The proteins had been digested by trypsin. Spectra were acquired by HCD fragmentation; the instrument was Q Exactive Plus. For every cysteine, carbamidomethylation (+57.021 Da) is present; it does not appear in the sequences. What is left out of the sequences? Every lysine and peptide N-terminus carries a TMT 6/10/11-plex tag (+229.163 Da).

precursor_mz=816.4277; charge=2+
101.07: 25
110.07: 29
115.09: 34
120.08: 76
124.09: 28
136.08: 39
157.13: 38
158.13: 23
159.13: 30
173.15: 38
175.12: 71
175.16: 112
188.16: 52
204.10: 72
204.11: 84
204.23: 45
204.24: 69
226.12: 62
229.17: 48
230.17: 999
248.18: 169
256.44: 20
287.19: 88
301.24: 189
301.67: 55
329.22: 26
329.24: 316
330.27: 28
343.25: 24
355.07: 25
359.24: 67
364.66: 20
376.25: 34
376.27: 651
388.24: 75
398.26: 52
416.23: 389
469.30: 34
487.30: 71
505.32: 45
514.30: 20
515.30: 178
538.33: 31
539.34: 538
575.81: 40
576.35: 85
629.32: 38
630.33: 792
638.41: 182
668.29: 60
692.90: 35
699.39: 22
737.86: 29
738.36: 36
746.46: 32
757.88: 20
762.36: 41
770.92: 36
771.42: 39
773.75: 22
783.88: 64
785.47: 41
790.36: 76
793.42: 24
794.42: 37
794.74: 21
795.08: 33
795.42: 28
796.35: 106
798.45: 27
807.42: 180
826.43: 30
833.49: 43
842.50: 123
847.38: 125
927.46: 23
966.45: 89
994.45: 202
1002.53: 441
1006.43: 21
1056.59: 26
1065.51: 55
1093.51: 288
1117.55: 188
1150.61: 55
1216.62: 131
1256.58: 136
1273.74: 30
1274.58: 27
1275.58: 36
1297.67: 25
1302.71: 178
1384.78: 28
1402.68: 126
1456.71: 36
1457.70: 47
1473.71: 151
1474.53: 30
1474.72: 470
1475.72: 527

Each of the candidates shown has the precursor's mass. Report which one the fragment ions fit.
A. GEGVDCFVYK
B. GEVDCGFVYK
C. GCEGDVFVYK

Option B. Matched b and y ions: 11 for A, 17 for B and 10 for C.

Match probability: 0.99
Assigned peaks: 230.17: cleaved tag; 630.33: b4; 376.27: y1; 539.34: y2; 1002.53: y6; 416.23: b2; 1093.51: b8; 994.45: b7; 1117.55: y7; 638.41: y3; 807.42: p-H2O++; 515.30: b3; 1256.58: b9; 1216.62: y8; 847.38: b6; 842.50: y5; 966.45: a7; 287.19: b1; 120.08: imm(F); 790.36: b5; 388.24: a2; 487.30: a3; 1065.51: a8; 785.47: y4; 762.36: a5; 136.08: imm(Y)